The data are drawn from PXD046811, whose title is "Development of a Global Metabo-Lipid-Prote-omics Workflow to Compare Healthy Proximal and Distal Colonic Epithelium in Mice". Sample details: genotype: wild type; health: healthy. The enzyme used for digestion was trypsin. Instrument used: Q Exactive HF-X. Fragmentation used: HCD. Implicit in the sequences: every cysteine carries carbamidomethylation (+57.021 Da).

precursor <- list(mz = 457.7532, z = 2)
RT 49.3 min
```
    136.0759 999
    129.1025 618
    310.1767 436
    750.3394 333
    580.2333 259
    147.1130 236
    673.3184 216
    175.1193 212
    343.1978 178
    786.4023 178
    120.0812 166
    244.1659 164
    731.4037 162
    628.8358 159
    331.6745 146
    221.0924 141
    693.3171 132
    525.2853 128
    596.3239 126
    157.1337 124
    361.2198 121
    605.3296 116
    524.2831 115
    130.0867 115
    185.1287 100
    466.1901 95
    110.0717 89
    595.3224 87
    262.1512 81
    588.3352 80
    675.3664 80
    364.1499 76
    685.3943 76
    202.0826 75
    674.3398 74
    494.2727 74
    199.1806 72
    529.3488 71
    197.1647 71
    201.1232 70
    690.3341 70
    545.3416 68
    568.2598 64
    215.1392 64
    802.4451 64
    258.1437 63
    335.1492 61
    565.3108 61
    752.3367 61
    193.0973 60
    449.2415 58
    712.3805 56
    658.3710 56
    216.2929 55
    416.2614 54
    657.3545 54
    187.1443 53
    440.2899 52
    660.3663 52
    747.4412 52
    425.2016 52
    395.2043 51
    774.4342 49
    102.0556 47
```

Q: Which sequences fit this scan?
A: KLTFDYK
Certainty: 99%

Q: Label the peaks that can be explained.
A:
mz,ion
120.0812,immonium F
129.1025,y1-18
130.0867,y1-17
136.0759,immonium Y
147.1130,y1
310.1767,y2
364.1499,internal TFD
425.2016,y3
449.2415,precursor-17^2
605.3296,b5
673.3184,y5
786.4023,y6
Another precursor seems to contribute: YGLNMCR (2+, m/z 457.21): y1 175.1193, b2 221.0924, y2 335.1492, y3 466.1901, y4 580.2333, y5 693.3171, y6 750.3394